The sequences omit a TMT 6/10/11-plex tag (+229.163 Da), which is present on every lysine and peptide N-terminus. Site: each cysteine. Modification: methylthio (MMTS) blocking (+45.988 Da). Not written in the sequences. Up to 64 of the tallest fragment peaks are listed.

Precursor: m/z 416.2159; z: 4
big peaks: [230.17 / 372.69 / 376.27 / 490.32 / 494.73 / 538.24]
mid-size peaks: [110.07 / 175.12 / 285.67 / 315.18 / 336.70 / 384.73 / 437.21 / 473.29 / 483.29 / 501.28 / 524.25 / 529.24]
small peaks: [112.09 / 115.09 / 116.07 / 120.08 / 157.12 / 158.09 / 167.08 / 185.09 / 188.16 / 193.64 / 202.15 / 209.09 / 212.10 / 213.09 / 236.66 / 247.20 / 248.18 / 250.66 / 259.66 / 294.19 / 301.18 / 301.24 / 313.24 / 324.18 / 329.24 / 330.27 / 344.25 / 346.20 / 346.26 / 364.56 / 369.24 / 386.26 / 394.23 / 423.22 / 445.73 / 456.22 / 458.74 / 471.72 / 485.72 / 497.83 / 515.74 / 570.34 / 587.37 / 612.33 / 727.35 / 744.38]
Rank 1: RNEDEDSPNK
Assignment confidence: confident, 99%
Elemental formula: C62[13C]8H114N18[15N]2O26
Monoisotopic mass: 1660.8422 Da
Mass error: -4.6 ppm
Share of listed intensity explained: 74%
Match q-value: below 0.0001
Precursor neutral mass: 1660.834 Da
Fragment annotation: imm R-NH3 112.09, SP-H2O internal 167.08, SP internal 185.09, b_1^2 193.64, PN internal 212.10, intact tag 230.17, b_2^2 250.66, y_3-NH3^2 285.67, y_3^2 294.19, b_3^2 315.18, b_4^2 372.69, y_1 376.27, b_5^2 437.21, y_2-NH3 473.29, b_2-NH3 483.29, b_6-H2O^2 485.72, y_2 490.32, b_6^2 494.73, b_7-H2O^2 529.24, b_7^2 538.24, y_3-NH3 570.34, y_3 587.37, b_3-NH3 612.33, b_4-NH3 727.35, b_4 744.38

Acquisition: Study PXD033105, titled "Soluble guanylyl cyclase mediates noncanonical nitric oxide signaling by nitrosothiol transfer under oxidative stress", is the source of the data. Organisms in this study: Mus musculus and Rattus norvegicus. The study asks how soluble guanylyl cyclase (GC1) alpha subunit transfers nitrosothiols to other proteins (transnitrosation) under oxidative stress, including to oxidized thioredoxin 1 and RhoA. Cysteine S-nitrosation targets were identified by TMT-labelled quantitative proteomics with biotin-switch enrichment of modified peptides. The proteins underwent trypsin digestion. The peptides were measured on Q Exactive HF.